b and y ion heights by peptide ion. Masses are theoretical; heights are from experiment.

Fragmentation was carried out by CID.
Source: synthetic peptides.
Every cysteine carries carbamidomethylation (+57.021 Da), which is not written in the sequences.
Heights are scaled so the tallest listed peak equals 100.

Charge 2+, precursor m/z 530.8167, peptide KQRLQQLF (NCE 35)
166.086 / 3 <y1>
257.161 / 2 <b2>
279.170 / 6 <y2>
327.706 / 5 <b5++>
391.735 / 15 <b6++>
407.229 / 3 <y3>
413.262 / 5 <b3>
448.277 / 100 <b7++>
466.769 / 3 <y7++>
526.346 / 2 <b4>
648.372 / 2 <y5>
654.405 / 17 <b5>
782.463 / 10 <b6>
804.473 / 7 <y6>
895.547 / 2 <b7>
932.531 / 18 <y7>

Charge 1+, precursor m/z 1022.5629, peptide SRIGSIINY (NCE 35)
409.208 / 5 <y3>
501.278 / 8 <b5>
522.292 / 5 <y4>
614.362 / 15 <b6>
727.446 / 27 <b7>
779.430 / 10 <y7>
841.489 / 100 <b8>
935.531 / 8 <y8>

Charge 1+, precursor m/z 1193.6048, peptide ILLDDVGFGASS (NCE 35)
455.286 / 5 <b4>
468.209 / 3 <y5>
525.230 / 14 <y6>
570.313 / 5 <b5>
624.299 / 17 <y7>
669.382 / 22 <b6>
726.403 / 13 <b7>
739.326 / 8 <y8>
854.353 / 9 <y9>
873.472 / 50 <b8>
930.493 / 23 <b9>
967.437 / 19 <y10>
1001.530 / 100 <b10>
1080.521 / 1 <y11>
1088.562 / 63 <b11>